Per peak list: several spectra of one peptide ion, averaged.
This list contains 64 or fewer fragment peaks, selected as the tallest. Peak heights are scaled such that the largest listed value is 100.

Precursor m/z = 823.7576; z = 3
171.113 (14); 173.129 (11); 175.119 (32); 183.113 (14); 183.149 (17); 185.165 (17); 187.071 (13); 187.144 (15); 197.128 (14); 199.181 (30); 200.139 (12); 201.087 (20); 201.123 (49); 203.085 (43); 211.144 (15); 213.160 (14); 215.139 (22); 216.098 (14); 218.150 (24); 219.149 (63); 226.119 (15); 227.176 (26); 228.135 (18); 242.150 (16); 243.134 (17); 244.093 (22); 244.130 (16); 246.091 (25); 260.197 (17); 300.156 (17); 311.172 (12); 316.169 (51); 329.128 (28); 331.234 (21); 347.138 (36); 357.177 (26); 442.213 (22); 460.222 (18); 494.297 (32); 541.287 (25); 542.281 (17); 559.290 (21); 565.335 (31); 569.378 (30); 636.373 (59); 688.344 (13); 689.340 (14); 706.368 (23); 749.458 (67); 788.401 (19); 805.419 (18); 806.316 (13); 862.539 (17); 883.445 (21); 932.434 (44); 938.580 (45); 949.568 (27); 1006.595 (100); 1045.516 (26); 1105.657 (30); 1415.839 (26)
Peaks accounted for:
y2+ +AK	218.15
y3+ +L	331.23
y4+ +Y	494.30
y5+ +A	565.34
y6+ +A	636.37
y7+ +I	749.46
y8+ +L	862.54
y9+ +S	949.57
y10+ +G	1006.60
y11+ +V	1105.66
b2+ +MN	246.09
b3+ +T	347.14
b4+ +I	460.22
b5+ +V	559.29
b7+ +FV	805.42
y2-H2O+	200.14
y2-NH3+	201.12
b3-H2O+	329.13
b4-H2O+	442.21
b6-H2O+	688.34
b7-NH3+	788.40
int IV-CO	185.17
int DA	187.07
int TI-CO	187.14
int TI-H2O	197.13
int LI-CO	199.18
int AE	201.09
int IV	213.16
int TI	215.14
int NT	216.10
int VGS-H2O	226.12
int LI	227.18
int VGS	244.13
int AEV	300.16
int AEVG	357.18
Call: MNTIVFVEDDAEVGSLIAAYLAK (prob. 99%)
Mods: none
Chemical formula: C111H177N25O36S
Explained intensity: 59%
Source protein: Transcriptional regulatory protein RstA (rstA, P52108)
Organism: Escherichia coli
Order not shown by the fragments: M1-N2, F6-V7, E8-E12, A22-K23

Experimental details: Sample: Escherichia coli. Fragmentation = HCD.